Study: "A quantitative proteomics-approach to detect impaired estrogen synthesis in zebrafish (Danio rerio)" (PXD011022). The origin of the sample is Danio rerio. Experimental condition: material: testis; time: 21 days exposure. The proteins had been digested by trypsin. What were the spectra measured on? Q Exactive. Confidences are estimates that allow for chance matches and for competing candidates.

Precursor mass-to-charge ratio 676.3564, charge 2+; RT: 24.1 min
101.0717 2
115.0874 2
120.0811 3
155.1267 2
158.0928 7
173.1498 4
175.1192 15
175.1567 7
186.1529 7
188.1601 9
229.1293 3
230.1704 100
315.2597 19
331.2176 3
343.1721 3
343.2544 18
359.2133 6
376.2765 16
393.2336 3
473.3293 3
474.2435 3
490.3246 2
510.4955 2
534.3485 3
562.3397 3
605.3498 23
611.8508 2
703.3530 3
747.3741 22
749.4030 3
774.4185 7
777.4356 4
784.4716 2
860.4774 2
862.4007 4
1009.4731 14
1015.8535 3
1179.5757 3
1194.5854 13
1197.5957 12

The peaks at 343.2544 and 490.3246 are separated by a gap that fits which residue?
Measured gap 147.0702 versus residue mass 147.0684: a match to phenylalanine (F).

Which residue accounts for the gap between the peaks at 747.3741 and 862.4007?
The spacing of 115.0266 matches aspartate (D), whose residue mass is 115.0269.

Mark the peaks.
175.1192	y1+
474.2435	y4+
747.3741	y7+
862.4007	y8+
1009.4731	y9+
343.2544	b1+
490.3246	b2+
605.3498	b3+
777.4356	b5+
158.0928	y1-NH3+
229.1293	y2-NH3+
343.1721	y3-NH3+
860.4774	b6-H2O+
315.2597	a1+
120.0811	immonium F
230.1704	tag ion

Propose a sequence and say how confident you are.
(tmt)-IFDATTNNAR
Estimated probability: 99%

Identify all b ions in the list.
b1, b2, b3 and b5.

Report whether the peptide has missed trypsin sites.
No missed cleavages.

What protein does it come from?
Keratin, type I cytoskeletal 18 (krt18, Q7ZTS4), residues 144 to 153 (other genes whose proteins hold it: 1).